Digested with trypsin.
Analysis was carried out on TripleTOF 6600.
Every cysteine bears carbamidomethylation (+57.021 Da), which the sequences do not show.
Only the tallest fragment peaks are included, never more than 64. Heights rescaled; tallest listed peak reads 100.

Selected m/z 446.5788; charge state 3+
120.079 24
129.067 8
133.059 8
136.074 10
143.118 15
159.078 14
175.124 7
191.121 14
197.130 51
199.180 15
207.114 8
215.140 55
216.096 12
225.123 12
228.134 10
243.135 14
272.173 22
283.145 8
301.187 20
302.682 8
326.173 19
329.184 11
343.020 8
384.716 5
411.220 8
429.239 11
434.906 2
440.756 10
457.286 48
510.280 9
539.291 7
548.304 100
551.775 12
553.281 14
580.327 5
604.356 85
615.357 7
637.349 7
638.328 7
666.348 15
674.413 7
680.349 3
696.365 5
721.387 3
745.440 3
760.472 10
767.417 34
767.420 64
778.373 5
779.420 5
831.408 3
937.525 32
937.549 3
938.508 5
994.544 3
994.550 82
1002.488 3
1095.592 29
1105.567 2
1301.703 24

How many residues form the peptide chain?
It contains 12 residues.

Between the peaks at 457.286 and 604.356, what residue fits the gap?
Observed 147.070, residue mass 147.068, matched to phenylalanine (F).

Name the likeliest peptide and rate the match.
ELTGGIYFGKPR
Confidence: confident, 99%
Also possible: n/a

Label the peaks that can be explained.
ion	m/z
y2	272.173
y4	457.286
y5	604.356
y5 2+	302.682
y6	767.420
y7 2+	440.756
y8	937.525
y9	994.544
y10	1095.592
y10 2+	548.304
b2	243.135
y10-H2O 2+	539.291
b2-H2O	225.123
b3-H2O	326.173
a2	215.140
internal-TG	159.078
internal-TGG	216.096
internal-GGI	228.134
internal-LTGG	329.184
imm(F)	120.079
imm(Y)	136.074

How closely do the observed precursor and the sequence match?
The mass error is +0.5 ppm, as the calculated m/z is 446.5786.

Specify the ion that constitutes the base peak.
At m/z 548.304: y10 2+, corresponding to the last 10 residues (TGGIYFGKPR), charge 2+.